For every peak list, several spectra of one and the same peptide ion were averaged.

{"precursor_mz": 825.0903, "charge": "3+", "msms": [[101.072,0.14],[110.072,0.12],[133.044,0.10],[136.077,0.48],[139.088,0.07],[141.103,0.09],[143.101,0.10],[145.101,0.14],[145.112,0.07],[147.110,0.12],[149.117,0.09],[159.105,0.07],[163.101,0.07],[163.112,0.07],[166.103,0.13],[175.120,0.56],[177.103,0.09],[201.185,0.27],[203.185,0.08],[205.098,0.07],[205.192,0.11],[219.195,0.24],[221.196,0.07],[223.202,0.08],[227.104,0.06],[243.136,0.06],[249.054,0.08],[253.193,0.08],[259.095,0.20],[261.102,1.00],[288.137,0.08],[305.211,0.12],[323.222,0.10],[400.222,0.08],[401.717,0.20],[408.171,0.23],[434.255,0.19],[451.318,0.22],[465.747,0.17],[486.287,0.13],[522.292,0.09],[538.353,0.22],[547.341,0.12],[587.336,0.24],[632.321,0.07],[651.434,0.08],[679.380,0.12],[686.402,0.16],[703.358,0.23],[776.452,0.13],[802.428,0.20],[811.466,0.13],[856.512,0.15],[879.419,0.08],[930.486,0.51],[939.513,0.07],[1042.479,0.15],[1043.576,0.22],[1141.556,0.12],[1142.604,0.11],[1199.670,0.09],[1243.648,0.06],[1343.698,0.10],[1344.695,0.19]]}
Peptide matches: {"(+304.21)-EITQYC(+57.02)DSFTIC(+57.02)LSK(+304.21)": "99%"}
Modifications: an iTRAQ 8-plex tag on the N-terminus, carbamidomethylation on C6, carbamidomethylation on C12 and an iTRAQ 8-plex tag on K15; Molecular formula: C94[13C]14H173N25[15N]2O34S2; Intensity explained: 20%; Backbone bonds with an ion: 8 of 14; Protein match: Low specificity L-threonine aldolase (ltaE, P75823); Taxon: Escherichia coli; Residues whose order the peaks leave open: T3-Q4, C6-I11
Peak labels: imm. Q = 101.072, imm. C(cam) = 133.044, imm. Y = 136.077, intact tag = 305.211, b1 = 434.255, y1 = 451.318, y2 = 538.353, b2 = 547.341, y3 = 651.434, b4 = 776.452, y4 = 811.466, b5 = 939.513

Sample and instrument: Sample origin: Escherichia coli. How were the ions fragmented? By HCD.